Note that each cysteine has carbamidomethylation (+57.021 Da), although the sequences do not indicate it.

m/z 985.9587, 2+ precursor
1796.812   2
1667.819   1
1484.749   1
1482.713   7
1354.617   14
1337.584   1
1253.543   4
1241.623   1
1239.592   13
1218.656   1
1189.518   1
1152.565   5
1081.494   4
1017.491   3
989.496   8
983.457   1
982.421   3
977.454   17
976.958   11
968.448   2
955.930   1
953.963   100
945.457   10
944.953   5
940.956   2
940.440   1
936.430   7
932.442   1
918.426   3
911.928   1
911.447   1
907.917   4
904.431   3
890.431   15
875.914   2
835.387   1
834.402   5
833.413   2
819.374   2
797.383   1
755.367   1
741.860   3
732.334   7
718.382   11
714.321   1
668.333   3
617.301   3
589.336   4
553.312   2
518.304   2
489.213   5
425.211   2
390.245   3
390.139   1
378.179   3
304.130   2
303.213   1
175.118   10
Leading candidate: VGM[+15.9949]GQKDSYVGDEAQSKR
Match confidence: 0.99
Calculated monoisotopic mass: 1969.9164 Da
Mass error: -6.8 ppm
Backbone bonds with an ion: 16 of 17
Neutral mass: 1969.903 Da
What each peak is:
175.118,y1
303.213,y2
390.245,y3
518.304,y4
589.336,y5
718.382,y6
833.413,y7
890.431,y8
989.496,y9
1152.565,y10
1239.592,y11
1354.617,y12
1482.713,y13
741.860,y13(2+)
834.402,y15(2+)
907.917,y16(2+)
936.430,y17(2+)
304.130,b3
489.213,b5
617.301,b6
732.334,b7
819.374,b8
982.421,b9
1081.494,b10
1253.543,b12
1796.812,b17
1337.584,y12-NH3
797.383,y14-NH3(2+)
875.914,y16-CH4SO(2+)
904.431,y17-CH4SO(2+)
425.211,b5-CH4SO
668.333,b7-CH4SO
714.321,b7-H2O
755.367,b8-CH4SO
918.426,b9-CH4SO
1017.491,b10-CH4SO
953.963,p-CH4SO(2+)
976.958,p-H2O(2+)
977.454,p-NH3(2+)

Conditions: The sample is from Homo sapiens. The peptide ions were fragmented by HCD.